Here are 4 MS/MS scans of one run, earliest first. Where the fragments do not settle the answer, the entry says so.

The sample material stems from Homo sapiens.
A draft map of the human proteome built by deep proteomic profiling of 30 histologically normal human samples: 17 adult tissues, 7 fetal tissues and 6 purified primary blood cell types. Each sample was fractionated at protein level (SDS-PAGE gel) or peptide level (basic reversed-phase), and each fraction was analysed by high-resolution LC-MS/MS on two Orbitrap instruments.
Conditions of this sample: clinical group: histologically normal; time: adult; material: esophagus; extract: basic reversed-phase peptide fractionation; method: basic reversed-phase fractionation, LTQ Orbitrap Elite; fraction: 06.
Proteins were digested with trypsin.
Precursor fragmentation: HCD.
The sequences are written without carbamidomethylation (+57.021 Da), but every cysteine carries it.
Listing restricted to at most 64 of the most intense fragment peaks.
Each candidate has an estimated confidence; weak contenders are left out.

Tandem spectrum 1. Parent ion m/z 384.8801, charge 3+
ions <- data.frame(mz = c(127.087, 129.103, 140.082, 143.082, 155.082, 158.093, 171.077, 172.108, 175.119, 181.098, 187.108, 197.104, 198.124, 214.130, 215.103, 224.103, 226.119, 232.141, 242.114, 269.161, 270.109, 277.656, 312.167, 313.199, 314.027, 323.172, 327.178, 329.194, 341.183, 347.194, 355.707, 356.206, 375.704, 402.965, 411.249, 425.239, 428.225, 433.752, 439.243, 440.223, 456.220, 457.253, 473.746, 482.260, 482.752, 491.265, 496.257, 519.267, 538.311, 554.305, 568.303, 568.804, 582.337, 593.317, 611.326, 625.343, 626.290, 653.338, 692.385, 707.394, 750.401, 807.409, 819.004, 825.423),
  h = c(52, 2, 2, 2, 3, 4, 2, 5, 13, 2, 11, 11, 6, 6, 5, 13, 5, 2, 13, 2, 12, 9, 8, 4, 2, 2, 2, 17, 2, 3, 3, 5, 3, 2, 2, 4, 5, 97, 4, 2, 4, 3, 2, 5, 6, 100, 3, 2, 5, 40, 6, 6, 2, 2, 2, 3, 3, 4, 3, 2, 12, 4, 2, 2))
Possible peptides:
1. [Carbamyl]-KDVGRPQPGR (prob. 0.99)
Explained intensity: 80%; Measured neutral mass: 1151.618 Da
Peak identities: 175.119 [y1+], 232.141 [y2+], 329.194 [y3+], 457.253 [y4+], 554.305 [y5+], 277.656 [y5++], 355.707 [y6++], 433.752 [y8++], 491.265 [y9++], 172.108 [b1+], 158.093 [y1-NH3+], 214.130 [y2-H2O+], 312.167 [y3-NH3+], 439.243 [y4-H2O+], 440.223 [y4-NH3+], 347.194 [y6-NH3++], 750.401 [y7-NH3+], 375.704 [y7-NH3++], 425.239 [y8-NH3++], 482.260 [y9-H2O++], 482.752 [y9-NH3++], 270.109 [b2-NH3+], 807.409 [b7-NH3+], 127.087 [internal PG-CO], 155.082 [internal PG], 187.108 [internal DV-CO], 198.124 [internal PQ-CO], 215.103 [internal DV], 226.119 [internal PQ], 313.199 [internal VGR], 323.172 [internal PQP], 428.225 [internal DVGR]

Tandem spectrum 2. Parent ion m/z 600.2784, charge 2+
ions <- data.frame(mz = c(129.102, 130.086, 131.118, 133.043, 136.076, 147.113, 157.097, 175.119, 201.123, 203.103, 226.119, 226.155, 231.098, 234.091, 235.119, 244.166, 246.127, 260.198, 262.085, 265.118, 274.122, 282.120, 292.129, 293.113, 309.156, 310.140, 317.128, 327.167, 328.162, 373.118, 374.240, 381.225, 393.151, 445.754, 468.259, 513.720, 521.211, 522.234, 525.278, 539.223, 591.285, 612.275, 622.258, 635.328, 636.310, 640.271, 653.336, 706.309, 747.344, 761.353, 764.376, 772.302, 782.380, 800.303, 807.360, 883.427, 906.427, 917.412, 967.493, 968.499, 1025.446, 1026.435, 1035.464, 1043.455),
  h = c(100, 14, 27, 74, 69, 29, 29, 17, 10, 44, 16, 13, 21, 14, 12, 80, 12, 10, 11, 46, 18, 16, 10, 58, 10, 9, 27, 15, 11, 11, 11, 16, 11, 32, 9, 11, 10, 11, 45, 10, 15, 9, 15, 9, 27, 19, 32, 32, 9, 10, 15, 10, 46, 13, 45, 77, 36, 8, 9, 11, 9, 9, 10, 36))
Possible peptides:
1. [Carbamyl]-LCTEQGSHPK (prob. 0.99)
Explained intensity: 55%; Measured neutral mass: 1198.542 Da
Peak identities: 147.113 [y1+], 244.166 [y2+], 381.225 [y3+], 468.259 [y4+], 525.278 [y5+], 653.336 [y6+], 782.380 [y7+], 883.427 [y8+], 1043.455 [y9+], 522.234 [y9++], 157.097 [b1+], 317.128 [b2+], 130.086 [y1-NH3+], 226.155 [y2-H2O+], 635.328 [y6-H2O+], 636.310 [y6-NH3+], 764.376 [y7-H2O+], 1025.446 [y9-H2O+], 1026.435 [y9-NH3+], 513.720 [y9-NH3++], 129.102 [a1+], 203.103 [internal TE-CO], 231.098 [internal TE], 234.091 [internal CT-CO], 235.119 [internal HP], 262.085 [internal CT], 282.120 [internal GSH], 133.043 [imm. C(cam)]

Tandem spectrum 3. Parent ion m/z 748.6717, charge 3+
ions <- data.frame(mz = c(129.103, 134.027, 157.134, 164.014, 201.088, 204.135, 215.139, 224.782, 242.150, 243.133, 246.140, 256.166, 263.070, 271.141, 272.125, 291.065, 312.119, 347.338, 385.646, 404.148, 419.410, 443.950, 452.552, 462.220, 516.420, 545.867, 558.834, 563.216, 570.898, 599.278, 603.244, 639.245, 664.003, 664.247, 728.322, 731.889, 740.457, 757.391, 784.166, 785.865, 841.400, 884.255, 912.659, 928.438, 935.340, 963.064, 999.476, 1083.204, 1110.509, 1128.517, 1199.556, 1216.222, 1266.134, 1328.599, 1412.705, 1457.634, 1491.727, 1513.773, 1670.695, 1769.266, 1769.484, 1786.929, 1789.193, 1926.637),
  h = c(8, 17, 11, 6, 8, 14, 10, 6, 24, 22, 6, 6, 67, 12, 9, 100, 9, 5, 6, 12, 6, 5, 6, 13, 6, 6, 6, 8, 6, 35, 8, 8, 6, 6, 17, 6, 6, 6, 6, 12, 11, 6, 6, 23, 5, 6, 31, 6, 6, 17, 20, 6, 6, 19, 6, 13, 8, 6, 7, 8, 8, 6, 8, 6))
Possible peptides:
1. CEIQ[Deamidated]AALEEAEASLEHEEGK (prob. 0.50)
2. CELQ[Deamidated]AALEEAEASLEHEEGK (prob. 0.50)
Measured neutral mass: 2242.993 Da
Peak identities under the best match: 204.135 [y2+], 462.220 [y4+], 599.278 [y5+], 728.322 [y6+], 841.400 [y7+], 928.438 [y8+], 999.476 [y9+], 1128.517 [y10+], 1199.556 [y11+], 1328.599 [y12+], 1457.634 [y13+], 785.865 [y14++], 603.244 [b5+], 129.103 [y1-H2O+], 1110.509 [y10-H2O+], 256.166 [internal AAL], 272.125 [internal Q[Deamidated]AA]

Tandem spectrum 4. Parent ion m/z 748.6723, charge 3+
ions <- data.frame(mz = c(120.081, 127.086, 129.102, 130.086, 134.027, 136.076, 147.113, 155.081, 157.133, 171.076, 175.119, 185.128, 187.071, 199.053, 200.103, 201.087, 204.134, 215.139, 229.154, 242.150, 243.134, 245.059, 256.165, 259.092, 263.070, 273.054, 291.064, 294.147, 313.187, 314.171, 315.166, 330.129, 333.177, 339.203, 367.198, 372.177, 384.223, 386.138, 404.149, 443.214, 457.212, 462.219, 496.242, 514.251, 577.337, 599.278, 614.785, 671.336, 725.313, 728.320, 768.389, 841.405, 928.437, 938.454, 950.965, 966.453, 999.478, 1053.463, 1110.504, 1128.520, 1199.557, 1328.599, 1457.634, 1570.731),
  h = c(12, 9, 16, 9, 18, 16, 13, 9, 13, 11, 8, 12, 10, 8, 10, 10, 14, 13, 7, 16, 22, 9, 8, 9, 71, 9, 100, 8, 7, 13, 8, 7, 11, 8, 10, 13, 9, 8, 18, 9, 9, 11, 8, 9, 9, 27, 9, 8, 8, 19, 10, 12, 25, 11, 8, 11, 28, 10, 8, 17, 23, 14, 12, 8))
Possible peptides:
1. CELQ[Deamidated]AALEEAEASLEHEEGK (prob. 0.40)
2. CEIQ[Deamidated]AALEEAEASLEHEEGK (prob. 0.40)
3. CELQAALEEAEASLEHEEGK selected as M+1 (prob. 0.15)
Measured neutral mass: 2242.995 Da
Peak identities under the best match: 147.113 [y1+], 204.134 [y2+], 333.177 [y3+], 462.219 [y4+], 599.278 [y5+], 728.320 [y6+], 841.405 [y7+], 928.437 [y8+], 999.478 [y9+], 1128.520 [y10+], 1199.557 [y11+], 1328.599 [y12+], 1457.634 [y13+], 1570.731 [y14+], 129.102 [y1-H2O+], 130.086 [y1-NH3+], 315.166 [y3-H2O+], 1110.504 [y10-H2O+], 256.165 [internal AAL], 314.171 [internal LQ[Deamidated]A], 330.129 [internal EEA], 372.177 [internal ELQ[Deamidated]], 443.214 [internal ELQ[Deamidated]A]